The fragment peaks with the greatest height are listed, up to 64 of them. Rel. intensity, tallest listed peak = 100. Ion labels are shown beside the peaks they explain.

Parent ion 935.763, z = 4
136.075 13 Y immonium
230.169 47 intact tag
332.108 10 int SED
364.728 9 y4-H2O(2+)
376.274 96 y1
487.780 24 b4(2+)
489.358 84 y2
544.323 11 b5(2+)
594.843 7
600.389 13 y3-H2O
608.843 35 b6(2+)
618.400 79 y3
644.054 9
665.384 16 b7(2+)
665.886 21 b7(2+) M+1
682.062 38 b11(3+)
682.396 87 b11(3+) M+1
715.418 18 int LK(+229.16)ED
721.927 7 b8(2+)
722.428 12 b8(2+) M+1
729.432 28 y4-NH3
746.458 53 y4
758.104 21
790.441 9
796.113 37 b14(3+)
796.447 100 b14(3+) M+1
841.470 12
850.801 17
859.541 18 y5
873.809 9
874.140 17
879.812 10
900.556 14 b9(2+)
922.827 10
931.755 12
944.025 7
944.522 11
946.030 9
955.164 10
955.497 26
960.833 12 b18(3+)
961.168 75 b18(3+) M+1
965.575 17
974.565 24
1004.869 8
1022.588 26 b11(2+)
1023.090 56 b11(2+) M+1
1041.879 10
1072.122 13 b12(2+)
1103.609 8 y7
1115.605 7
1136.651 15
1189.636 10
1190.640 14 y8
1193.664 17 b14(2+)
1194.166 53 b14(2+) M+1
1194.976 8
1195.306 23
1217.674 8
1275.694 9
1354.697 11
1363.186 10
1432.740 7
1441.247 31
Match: (+229.16)-EK(+229.16)EELELLK(+229.16)EDVQDYSEDLQEIK(+229.16) picked at isotope +1 [fair] or (+229.16)-EK(+229.16)EELELLK(+229.16)EDVQ(+0.98)DYSEDLQEIK(+229.16) [speculative]
A deamidated peptide is hard to tell from a heavier isotope of the unmodified one.
From protein: Mitochondrial proton/calcium exchanger protein (LETM1, A0ABI7YK53)
Organism: Felis catus
Measured neutral mass: 3739.023 Da (M+1 peak)

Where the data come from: The biological material was derived from Felis catus. The sample: material: kidney cortex. Enzyme: trypsin. Instrument used: Orbitrap Fusion Lumos.